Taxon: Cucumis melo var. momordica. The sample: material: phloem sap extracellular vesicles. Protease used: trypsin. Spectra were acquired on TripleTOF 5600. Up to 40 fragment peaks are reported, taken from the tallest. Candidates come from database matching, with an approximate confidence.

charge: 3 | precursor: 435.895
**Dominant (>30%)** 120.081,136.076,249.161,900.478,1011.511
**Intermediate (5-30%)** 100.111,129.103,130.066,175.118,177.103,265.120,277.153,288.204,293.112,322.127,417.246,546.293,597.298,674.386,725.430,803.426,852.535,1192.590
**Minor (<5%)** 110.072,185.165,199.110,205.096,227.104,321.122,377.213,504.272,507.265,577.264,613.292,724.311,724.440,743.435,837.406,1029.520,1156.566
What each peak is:
  136.076 Imm-Y
  175.118 y1
  199.110 internal-EP-CO
  227.104 internal-EP
  249.161 a2
  265.120 internal-YE-CO
  277.153 b2
  288.204 y2
  293.112 internal-YE
  417.246 y3
  546.293 y4
  674.386 y5
  803.426 y6
  900.478 y7
  1011.511 y8-H2O
  1029.520 y8
  1192.590 y9
Match: LYEPEKEELR
P(correct): 0.99
Modified residues: none
Molecular formula: C58H92N14O20
Monoisotopic mass: 1304.6612 Da
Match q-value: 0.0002
Precursor neutral mass: 1304.663 Da
Order not fixed by the main ion series: none